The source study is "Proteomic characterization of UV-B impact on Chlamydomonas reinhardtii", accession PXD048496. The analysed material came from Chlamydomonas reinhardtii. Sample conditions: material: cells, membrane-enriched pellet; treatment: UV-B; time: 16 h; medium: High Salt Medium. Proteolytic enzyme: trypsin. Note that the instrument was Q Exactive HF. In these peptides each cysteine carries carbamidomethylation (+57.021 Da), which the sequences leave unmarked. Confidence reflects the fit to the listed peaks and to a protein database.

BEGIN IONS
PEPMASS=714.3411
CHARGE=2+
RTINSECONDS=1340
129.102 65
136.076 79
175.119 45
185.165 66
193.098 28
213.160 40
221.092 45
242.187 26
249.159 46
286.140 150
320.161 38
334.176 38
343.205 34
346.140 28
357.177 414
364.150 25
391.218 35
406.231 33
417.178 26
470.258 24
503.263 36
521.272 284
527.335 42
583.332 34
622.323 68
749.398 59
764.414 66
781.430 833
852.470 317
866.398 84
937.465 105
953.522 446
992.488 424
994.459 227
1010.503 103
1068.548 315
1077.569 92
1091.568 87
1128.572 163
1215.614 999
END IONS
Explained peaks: 129.102 a2; 136.076 immonium Y; 320.161 b3; 521.272 y5; 622.323 y6; 866.398 y8
Call: GVYLEDETPGYGK (90%)
PTMs: none; Molecular formula: C64H94N14O23; Matched intensity: 10%; Bonds covered: 4 of 12; Protein's organism: Chlamydomonas reinhardtii; Observed mass: 1426.668 Da; Order not fixed by the main ion series: G1-Y3, L4-E5, D6-E7, P9-K13
Apparently also in the isolation window: IVFDTAPTGHTLR (2+), giving 175.119 y1; 213.160 b2; 583.332 y5; 781.430 y7; 852.470 y8; 953.522 y9; 1068.548 y10; 1215.614 y11